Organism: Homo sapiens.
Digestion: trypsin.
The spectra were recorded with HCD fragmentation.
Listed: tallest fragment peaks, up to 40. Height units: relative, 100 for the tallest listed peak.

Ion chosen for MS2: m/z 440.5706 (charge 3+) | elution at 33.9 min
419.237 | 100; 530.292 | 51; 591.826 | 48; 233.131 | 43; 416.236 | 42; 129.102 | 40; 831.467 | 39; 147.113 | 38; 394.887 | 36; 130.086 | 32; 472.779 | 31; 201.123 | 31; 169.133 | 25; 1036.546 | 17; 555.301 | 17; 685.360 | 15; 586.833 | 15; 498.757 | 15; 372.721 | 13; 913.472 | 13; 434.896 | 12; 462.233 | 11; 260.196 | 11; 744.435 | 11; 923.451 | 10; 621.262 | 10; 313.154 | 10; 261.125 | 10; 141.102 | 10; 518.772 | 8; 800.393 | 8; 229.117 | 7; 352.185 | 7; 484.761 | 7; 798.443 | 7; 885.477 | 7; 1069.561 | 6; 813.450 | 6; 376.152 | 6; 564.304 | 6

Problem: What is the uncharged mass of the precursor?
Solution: From (m/z − 1.00728) × 3 we get 1318.690 Da.

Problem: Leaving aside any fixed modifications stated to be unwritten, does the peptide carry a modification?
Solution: Yes, report oxidation on M1.

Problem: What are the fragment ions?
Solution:
y1: 147.11
y2: 260.20
y7: 744.44
y7 2+: 372.72
y8: 831.47
y8 2+: 416.24
y9 2+: 472.78
y10 2+: 530.29
y11 2+: 586.83
b2: 261.13
b3: 376.15
y1-H2O: 129.10
y1-NH3: 130.09
y8-H2O: 813.45
a2: 233.13
precursor-CH4SO 3+: 419.24
precursor-NH3 3+: 434.90
int(IS): 201.12
int(LD): 229.12

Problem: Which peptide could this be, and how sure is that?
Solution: M(+15.99)LDISGDRGVLK, probability 0.99

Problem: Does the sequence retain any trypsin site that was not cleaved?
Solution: 1 missed, following R8.

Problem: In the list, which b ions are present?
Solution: b2 and b3.